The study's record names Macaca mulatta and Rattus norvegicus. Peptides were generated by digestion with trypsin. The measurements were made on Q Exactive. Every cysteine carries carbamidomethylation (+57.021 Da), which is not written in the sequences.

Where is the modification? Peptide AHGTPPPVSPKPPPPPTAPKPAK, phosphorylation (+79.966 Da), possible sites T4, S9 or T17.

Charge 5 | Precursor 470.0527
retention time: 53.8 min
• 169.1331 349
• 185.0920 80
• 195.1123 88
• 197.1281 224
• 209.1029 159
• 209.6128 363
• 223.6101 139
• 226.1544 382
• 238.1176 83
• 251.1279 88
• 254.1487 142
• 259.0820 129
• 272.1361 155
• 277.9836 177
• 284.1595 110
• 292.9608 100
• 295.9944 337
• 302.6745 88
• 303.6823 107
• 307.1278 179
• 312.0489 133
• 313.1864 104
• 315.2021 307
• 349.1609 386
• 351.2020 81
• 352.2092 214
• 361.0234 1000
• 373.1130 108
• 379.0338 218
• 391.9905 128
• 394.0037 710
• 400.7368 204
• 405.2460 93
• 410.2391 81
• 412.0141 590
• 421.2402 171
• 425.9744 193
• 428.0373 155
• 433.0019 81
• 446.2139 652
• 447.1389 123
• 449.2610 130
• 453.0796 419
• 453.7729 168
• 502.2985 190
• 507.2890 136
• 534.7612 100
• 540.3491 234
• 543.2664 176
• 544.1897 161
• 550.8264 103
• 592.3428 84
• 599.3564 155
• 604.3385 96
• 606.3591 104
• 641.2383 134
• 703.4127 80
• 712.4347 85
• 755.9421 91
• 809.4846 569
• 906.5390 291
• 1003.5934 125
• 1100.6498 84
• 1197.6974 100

Placement on T4 fits b4 at 447.1389, b5 at 544.1897 and b6 at 641.2383; placement on S9 does not. The ions y10++ at 502.2985, y8 at 809.4846 and y9 at 906.5390 fit T4 and not T17. The modification lies on T4, hence AHGT[Phospho]PPPVSPKPPPPPTAPKPAK.

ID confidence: 99%
Peak identities:
  446.2139 b5-H3PO4
  809.4846 y8
  349.1609 b4-H3PO4
  315.2021 y3
  906.5390 y9
  540.3491 y5
  502.2985 y10++
  543.2664 b6-H3PO4
  453.7729 y9++
  544.1897 b5
  209.1029 b2
  272.1361 b6-H3PO4++
  599.3564 y12++
  223.6101 b5-H3PO4++
  641.2383 b6
  1003.5934 y10
  447.1389 b4
  284.1595 internal-PVS
  606.3591 internal-PPVSPK
  313.1864 internal-SPK
  550.8264 y11++
  1197.6974 y12
  405.2460 y8++
  712.4347 y7
  592.3428 internal-PPTAPK
  1100.6498 y11
  410.2391 internal-SPKP
  703.4127 y14-NH3++